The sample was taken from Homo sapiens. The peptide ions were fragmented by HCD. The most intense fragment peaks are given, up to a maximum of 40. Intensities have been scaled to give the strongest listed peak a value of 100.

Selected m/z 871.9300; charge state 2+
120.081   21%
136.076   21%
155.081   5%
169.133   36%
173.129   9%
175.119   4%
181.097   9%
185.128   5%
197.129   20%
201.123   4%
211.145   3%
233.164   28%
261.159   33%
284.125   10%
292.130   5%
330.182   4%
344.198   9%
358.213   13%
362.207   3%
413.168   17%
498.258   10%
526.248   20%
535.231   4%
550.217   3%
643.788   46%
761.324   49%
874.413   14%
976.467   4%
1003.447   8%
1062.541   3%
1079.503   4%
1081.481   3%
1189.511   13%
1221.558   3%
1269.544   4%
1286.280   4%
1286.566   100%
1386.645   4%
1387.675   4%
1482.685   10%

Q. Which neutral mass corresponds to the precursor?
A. 1741.845 Da, which is the difference m/z − 1.00728 multiplied by 2.

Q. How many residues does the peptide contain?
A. 15 amino acid residues.

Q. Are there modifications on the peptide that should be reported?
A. Yes, this peptide carries carbamidomethylation on C13.

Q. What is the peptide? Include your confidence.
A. FLPVPGEELPEEC[Carbamidomethyl]AR
Probability: 99%

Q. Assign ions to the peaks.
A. 175.119: y1, 535.231: y4, 761.324: y6, 874.413: y7, 1003.447: y8, 1189.511: y10, 1286.566: y11, 643.788: y11^2, 1482.685: y13, 261.159: b2, 358.213: b3, 1269.544: y11-NH3, 233.164: a2, 155.081: internal-PG, 169.133: internal-PV-CO, 197.129: internal-PV, 211.145: internal-LP, 284.125: internal-PGE, 413.168: internal-PGEE, 526.248: internal-PGEEL, 120.081: imm. F

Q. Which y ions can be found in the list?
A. y1, y4, y6, y7, y8, y10, y11 and y13.